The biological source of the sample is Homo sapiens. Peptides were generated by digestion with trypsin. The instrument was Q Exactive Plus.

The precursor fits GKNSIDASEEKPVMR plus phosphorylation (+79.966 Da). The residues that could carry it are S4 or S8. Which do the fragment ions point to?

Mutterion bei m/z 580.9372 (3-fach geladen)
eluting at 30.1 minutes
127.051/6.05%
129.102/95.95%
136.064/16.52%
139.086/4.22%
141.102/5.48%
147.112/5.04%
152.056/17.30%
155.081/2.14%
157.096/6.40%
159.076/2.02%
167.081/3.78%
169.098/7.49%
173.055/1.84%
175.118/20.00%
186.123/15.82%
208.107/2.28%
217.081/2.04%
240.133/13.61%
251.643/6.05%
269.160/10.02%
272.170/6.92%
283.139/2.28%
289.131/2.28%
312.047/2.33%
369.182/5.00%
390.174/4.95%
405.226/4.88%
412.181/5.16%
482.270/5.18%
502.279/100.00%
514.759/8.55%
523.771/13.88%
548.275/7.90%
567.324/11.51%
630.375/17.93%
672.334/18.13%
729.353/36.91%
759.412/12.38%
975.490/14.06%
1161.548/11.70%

S4 is the site: GKNS(+79.97)IDASEEKPVMR. y9(2+) at 523.771, y8 at 975.490 and y10 at 1161.548 can be explained by S4 but not by S8.

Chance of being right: 99%
Peaks accounted for: int. AS (159.076); b2-NH3 (169.098); y1 (175.118); b2 (186.123); int. SE (217.081); y4(2+) (251.643); a3 (272.170); b3-NH3 (283.139); y2-NH3 (289.131); b4-H3PO4 (369.182); y3 (405.226); b5-H3PO4 (482.270); y4 (502.279); y9-H2O(2+) (514.759); y9(2+) (523.771); parent-H3PO4(3+) (548.275); y5 (630.375); y12-H3PO4(2+) (672.334); y13-H3PO4(2+) (729.353); y6 (759.412); y8 (975.490); y10 (1161.548)